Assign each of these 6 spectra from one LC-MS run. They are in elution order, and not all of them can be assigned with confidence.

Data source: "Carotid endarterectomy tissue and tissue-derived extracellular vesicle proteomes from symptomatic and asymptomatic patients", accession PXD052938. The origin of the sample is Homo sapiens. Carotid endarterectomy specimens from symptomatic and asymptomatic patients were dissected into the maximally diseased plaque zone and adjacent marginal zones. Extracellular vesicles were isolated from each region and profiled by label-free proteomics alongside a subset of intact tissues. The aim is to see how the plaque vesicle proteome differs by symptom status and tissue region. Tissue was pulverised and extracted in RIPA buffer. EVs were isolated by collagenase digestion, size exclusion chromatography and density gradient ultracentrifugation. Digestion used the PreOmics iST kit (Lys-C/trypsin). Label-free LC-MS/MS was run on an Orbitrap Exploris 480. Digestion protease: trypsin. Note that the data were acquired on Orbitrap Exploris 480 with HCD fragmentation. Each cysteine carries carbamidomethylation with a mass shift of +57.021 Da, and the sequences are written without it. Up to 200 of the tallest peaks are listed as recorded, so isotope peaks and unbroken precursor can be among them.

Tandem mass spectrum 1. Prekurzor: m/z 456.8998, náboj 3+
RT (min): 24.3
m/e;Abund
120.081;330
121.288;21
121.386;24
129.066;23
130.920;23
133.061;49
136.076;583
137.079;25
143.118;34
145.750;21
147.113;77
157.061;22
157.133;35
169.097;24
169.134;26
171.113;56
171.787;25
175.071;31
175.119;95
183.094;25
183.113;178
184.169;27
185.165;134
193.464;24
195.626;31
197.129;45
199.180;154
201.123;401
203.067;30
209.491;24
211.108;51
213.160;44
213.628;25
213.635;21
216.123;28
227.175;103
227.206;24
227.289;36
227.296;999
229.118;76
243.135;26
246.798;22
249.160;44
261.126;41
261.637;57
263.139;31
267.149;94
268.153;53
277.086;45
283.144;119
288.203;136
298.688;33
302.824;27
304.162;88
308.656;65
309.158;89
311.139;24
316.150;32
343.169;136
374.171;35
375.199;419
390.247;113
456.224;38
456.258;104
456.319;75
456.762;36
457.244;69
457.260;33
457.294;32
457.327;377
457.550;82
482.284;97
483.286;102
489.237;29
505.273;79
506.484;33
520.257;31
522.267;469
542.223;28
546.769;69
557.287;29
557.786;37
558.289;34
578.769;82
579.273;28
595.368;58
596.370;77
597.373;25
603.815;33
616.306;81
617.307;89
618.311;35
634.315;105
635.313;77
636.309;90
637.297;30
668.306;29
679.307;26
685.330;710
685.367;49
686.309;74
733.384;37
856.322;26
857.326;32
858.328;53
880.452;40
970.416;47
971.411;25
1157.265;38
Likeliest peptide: VLM[Oxidation]EFVEN[Deamidated]SRK
ID confidence: 0.70
Other candidates: none close
Interpreted peaks:
120.081  imm F
147.113  y1
185.165  a2
195.626  y3++
213.160  b2
308.656  y5-H2O++
390.247  y3
489.237  b4
505.273  y4
546.769  y9-CH4SO++
578.769  y9++
579.273  y9++ 13C
616.306  y5-H2O
634.315  y5
635.313  y5 13C
636.309  b5
733.384  y6
880.452  y7

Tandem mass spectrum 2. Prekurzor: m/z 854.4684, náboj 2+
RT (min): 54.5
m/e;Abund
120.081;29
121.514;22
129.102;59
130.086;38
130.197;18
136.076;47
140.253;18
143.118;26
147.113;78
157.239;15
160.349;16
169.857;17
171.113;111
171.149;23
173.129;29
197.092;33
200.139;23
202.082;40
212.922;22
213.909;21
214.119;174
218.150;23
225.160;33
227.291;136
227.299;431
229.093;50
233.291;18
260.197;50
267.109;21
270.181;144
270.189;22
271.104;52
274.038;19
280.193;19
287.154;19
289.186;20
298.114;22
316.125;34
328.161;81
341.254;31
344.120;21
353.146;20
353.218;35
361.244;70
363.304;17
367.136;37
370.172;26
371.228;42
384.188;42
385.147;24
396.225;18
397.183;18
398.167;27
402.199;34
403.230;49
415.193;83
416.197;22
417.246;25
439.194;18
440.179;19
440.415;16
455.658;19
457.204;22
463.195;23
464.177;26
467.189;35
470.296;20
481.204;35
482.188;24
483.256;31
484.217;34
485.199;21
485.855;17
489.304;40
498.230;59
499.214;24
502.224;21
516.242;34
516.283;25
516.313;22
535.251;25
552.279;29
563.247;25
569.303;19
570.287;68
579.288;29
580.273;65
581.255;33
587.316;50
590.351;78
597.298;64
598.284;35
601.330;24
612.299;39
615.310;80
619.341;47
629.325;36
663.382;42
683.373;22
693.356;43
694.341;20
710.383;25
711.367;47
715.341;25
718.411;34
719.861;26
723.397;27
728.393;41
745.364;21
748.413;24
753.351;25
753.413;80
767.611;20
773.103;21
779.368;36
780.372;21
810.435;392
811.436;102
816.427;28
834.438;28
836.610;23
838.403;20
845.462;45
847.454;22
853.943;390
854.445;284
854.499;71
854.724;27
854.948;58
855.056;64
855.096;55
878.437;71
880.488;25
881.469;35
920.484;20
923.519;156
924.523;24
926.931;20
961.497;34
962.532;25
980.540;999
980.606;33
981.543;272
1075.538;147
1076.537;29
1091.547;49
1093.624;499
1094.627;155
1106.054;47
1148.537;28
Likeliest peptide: VNNSSLIGLGYTQTLK
ID confidence: 0.99
Other candidates: none close
Mass error: +1.1 ppm | Backbone bonds with an ion: 14 of 15 | Species: Homo sapiens
Interpreted peaks:
129.102  y1-H2O
130.086  y1-NH3
136.076  imm Y
143.118  internal IG-CO
147.113  y1
171.113  internal IG
197.092  b2-NH3
202.082  internal NS
214.119  b2
229.093  internal NN
260.197  y2
298.114  internal NNS-H2O
316.125  internal NNS
328.161  b3
361.244  y3
371.228  internal SLIG
397.183  b4-H2O
398.167  b4-NH3
402.199  internal NSSL
415.193  b4
416.197  b4 13C
484.217  b5-H2O
485.199  b5-NH3
489.304  y4
502.224  b5
587.316  a6
590.351  y5
597.298  b6-H2O
598.284  b6-NH3
615.310  b6
710.383  b7-H2O
711.367  b7-NH3
728.393  b7
753.413  y6
810.435  y7
811.436  y7 13C
845.462  p-H2O++
880.488  b9-H2O
881.469  b9-NH3
923.519  y8
924.523  y8 13C
962.532  y9-H2O
980.540  y9
981.543  y9 13C
1093.624  y10
1094.627  y10 13C

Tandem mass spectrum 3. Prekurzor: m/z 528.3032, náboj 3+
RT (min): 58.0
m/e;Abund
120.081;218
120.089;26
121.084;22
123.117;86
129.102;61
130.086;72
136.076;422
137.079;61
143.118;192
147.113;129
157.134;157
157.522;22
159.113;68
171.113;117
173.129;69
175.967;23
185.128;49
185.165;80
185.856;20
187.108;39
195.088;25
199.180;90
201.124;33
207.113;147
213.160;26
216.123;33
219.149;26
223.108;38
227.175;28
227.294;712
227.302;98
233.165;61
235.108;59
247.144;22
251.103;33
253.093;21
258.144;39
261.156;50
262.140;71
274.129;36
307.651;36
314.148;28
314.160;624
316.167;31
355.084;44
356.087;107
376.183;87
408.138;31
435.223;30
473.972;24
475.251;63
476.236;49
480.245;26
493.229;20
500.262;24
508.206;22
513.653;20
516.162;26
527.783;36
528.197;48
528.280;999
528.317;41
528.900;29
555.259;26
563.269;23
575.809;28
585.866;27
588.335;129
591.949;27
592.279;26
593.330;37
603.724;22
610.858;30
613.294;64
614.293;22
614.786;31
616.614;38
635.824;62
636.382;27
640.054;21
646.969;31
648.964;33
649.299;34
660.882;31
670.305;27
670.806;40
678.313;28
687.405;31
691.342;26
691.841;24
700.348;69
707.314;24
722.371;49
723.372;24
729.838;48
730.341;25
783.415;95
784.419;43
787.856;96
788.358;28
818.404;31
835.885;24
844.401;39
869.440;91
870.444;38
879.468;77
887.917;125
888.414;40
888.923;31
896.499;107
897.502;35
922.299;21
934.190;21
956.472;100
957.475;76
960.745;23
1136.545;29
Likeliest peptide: GLQHLYALVLVNN[Deamidated]K
ID confidence: 0.70
Other candidates: GLQHLYALVLVN[Deamidated]NK (0.30)
The fragments leave the site open.
Species: Homo sapiens
Interpreted peaks for the first candidate:
129.102  y1-H2O
130.086  y1-NH3
136.076  imm Y
137.079  imm Y 13C
143.118  a2
147.113  y1
171.113  b2
262.140  y2
376.183  y3
475.251  y4
588.335  y5
687.405  y6
783.415  b7
784.419  b7 13C
879.468  b8-NH3
896.499  b8
897.502  b8 13C

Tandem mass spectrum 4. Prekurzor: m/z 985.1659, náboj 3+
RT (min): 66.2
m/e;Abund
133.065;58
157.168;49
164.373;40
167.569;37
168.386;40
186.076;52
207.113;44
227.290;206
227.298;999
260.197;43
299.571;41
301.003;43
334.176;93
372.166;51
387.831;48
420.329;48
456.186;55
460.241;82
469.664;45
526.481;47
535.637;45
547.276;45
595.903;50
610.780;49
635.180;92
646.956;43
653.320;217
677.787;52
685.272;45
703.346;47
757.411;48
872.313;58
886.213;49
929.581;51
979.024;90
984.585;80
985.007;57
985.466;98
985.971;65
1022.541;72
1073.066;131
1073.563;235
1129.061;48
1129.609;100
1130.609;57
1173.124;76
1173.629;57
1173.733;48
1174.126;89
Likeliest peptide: NFQM[Oxidation]ASITSPSLVVECGGERVESVVIK with an M+1 precursor
ID confidence: 0.90
Other candidates: none close
Backbone bonds with an ion: 7 of 26 | Species: Homo sapiens
Interpreted peaks:
260.197  y2
372.166  b3-H2O
929.581  y8
979.024  y18++
1022.541  y19++
1073.066  y20++
1073.563  y20++ 13C
1129.609  y21++
1173.124  y22++
1173.629  y22++ 13C
1174.126  y22++ 13C2

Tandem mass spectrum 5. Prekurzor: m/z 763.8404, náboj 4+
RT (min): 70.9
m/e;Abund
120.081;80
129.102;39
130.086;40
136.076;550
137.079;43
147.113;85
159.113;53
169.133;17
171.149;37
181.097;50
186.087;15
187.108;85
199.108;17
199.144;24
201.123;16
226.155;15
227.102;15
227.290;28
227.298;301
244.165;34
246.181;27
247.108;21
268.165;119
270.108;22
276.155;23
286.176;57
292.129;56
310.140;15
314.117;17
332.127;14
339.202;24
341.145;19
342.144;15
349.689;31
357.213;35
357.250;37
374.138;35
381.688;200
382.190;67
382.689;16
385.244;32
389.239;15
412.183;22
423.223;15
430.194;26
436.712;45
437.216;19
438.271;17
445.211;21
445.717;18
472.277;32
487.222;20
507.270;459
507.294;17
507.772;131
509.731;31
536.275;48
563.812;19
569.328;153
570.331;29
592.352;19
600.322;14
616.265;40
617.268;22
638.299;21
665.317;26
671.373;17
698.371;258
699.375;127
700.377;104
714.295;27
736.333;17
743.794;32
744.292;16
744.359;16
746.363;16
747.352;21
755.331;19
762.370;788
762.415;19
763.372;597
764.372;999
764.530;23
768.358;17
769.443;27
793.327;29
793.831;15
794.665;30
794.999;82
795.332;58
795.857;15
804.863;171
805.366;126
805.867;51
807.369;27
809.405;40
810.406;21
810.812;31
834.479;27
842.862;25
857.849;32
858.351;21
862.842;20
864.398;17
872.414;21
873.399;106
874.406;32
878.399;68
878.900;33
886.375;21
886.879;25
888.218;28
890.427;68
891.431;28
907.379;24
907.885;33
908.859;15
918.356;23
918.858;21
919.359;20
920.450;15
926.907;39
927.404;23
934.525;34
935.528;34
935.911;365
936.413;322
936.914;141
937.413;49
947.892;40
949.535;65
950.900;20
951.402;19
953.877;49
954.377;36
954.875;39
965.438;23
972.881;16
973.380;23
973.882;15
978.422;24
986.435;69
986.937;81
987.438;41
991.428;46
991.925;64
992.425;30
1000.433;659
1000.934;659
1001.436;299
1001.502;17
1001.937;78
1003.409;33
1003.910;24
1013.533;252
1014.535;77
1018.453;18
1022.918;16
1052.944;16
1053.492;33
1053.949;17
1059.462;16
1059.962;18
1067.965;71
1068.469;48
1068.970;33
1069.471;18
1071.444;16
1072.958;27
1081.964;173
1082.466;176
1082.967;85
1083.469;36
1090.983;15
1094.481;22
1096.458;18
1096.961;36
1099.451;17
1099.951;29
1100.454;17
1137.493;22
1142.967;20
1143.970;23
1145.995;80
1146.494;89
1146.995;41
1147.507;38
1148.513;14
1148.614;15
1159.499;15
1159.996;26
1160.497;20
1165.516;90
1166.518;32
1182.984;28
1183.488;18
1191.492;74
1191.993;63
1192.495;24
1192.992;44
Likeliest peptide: VSVVANTPSGPVEAFDFDEYQPEM[Oxidation]LEK with a calcium ion in place of two protons (+37.947 Da); the site is not settled
ID confidence: 0.40
Other candidates: none close
Interpreted peaks:
120.081  imm F
129.102  y1-H2O
130.086  y1-NH3
136.076  imm Y
137.079  imm Y 13C
147.113  y1
159.113  a2
187.108  b2
268.165  b3-H2O
276.155  y2
286.176  b3
349.689  y6-CH4SO++
357.213  internal SVVA
357.250  a4
374.138  internal PEM[Oxidation]
381.688  y6++
382.190  y6++ 13C
382.689  y6++ 13C2
385.244  b4
389.239  y3
436.712  y7-H2O++
437.216  y7-H2O++ 13C
438.271  b5-H2O
472.277  y4-CH4SO
487.222  internal PEM[Oxidation]L
536.275  y4
616.265  internal PEM[Oxidation]LE
617.268  internal PEM[Oxidation]LE 13C
665.317  y5
671.373  b7
698.371  y6-CH4SO
699.375  y6-CH4SO 13C
700.377  y6-CH4SO 13C2
744.359  y6-H2O
872.414  y7-H2O
873.399  y7-NH3
874.406  y7-NH3 13C
890.427  y7
891.431  y7 13C
972.881  y15++
973.380  y15++ 13C
973.882  y15++ 13C2
1053.492  y8
1099.451  y18++
1099.951  y18++ 13C
1100.454  y18++ 13C2
1142.967  y19++
1159.499  y20-CH4SO++
1159.996  y20-CH4SO++ 13C
1160.497  y20-CH4SO++ 13C2
1165.516  y9-NH3
1166.518  y9-NH3 13C
1182.984  y20-NH3++
1183.488  y20-NH3++ 13C
1191.492  y20++
1191.993  y20++ 13C
1192.495  y20++ 13C2
1192.992  y20++ 13C3

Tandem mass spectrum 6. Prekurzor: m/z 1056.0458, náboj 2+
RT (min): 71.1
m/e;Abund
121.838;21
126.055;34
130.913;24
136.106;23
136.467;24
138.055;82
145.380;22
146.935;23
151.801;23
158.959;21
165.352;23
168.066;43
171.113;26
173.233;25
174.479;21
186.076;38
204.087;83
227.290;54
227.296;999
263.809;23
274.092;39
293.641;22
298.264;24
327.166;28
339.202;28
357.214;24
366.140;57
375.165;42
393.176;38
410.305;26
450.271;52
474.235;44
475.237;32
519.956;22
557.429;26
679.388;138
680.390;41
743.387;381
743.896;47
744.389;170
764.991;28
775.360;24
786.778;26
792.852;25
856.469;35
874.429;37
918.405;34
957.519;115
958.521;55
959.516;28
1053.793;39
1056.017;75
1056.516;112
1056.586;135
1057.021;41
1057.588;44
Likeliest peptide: SAFSVGLETYVTIPNM[Oxidation]PIR
ID confidence: 0.30
Other candidates: none close
Interpreted peaks:
357.214  internal SVGL
375.165  b4-H2O
393.176  b4
474.235  b5-H2O
679.388  y6-CH4SO
680.390  y6-CH4SO 13C
743.387  y6
744.389  y6 13C
856.469  y7
874.429  b9-H2O
957.519  y8
958.521  y8 13C